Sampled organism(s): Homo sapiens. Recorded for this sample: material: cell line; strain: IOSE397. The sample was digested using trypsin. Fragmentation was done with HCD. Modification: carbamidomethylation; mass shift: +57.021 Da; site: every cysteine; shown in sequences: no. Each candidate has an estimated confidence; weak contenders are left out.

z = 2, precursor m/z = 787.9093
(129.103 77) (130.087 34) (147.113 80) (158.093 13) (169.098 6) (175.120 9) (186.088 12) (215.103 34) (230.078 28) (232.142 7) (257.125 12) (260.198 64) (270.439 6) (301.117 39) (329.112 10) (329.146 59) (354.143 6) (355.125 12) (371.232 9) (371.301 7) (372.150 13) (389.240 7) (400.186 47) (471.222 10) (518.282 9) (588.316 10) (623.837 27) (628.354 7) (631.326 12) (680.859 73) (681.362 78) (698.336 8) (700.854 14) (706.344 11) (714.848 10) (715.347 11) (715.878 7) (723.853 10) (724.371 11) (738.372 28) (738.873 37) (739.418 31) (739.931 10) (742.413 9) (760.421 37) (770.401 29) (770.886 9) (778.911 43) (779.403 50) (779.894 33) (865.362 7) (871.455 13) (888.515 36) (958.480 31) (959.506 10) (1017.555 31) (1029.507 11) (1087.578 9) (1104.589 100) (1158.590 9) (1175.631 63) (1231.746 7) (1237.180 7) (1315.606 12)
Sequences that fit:
* VDNAASEKNKEELK: firm, 99%
Calculated monoisotopic mass: 1573.7948 Da
Precursor mass error: +5.9 ppm
Cleavages seen: 12 of 13
Stretches of unproven order: N9-K10
Explained peaks: 1104.589 = y9, 147.113 = y1, 681.362 = y12++ isotope, 129.103 = y1-H2O, 680.859 = y12++, 260.198 = y2, 1175.631 = y10, 329.146 = b3, 779.403 = parent-NH3++, 400.186 = b4, 778.911 = parent-H2O++, 301.117 = internal-DNA, 738.873 = y13++ isotope, 760.421 = y6, 888.515 = y7, 215.103 = b2, 130.087 = y1-NH3, 1017.555 = y8, 230.078 = internal-DN, 738.372 = y13++, 623.837 = y11++, 372.150 = internal-DNAA, 158.093 = internal-NA-CO, 186.088 = internal-NA, 257.125 = internal-NAA, 1315.606 = b12, 706.344 = b13-NH3++, 715.347 = b13++ isotope, 471.222 = b5, 714.848 = b13++, 588.316 = y10++, 1087.578 = y9-NH3, 1158.590 = y10-NH3, 371.232 = y3-H2O, 742.413 = y6-H2O, 518.282 = y4, 389.240 = y3